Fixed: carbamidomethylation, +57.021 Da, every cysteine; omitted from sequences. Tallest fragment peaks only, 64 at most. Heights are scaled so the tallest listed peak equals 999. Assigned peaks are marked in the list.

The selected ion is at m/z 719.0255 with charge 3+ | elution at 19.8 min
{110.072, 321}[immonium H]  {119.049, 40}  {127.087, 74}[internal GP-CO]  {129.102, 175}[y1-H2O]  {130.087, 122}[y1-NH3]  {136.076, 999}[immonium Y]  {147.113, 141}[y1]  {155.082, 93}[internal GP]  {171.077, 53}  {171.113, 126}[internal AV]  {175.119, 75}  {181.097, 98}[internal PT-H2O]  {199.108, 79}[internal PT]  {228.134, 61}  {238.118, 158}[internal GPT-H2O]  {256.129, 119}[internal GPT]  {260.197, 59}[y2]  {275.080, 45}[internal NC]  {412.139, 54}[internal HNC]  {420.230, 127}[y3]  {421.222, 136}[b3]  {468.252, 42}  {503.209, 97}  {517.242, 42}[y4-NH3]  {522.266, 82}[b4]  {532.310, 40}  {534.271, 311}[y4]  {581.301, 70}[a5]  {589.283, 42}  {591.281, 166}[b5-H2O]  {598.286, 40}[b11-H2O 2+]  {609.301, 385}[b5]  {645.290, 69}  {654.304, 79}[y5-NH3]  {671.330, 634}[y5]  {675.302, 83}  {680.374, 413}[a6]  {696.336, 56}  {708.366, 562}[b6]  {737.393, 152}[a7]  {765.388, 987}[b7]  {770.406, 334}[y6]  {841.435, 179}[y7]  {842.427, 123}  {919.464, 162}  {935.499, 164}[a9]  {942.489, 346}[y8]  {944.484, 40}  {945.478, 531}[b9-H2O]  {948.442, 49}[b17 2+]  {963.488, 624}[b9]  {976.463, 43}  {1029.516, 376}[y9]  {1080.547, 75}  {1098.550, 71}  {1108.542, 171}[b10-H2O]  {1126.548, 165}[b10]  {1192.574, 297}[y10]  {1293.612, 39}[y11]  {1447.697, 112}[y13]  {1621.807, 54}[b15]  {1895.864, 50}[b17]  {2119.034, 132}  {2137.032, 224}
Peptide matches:
1. RTYTSVGPTYSTAVHNCLK (prob. 99%)
Chemical formula: C93H147N27O30S
Error: +0.9 ppm
Explained intensity: 87%
Backbone bonds with an ion: 16 of 18
Source protein: Dual specificity calcium/calmodulin-dependent 3',5'-cyclic nucleotide phosphodiesterase 1B (Pde1b, Q01065)
Residues: 140-158
Taxon: Mus musculus
Order not shown by the fragments: R1-Y3

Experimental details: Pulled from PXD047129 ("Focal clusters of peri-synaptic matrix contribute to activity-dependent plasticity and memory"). Species of origin: Mus musculus. The peptides come from proteins digested with trypsin. The mass spectrometer was Q Exactive HF.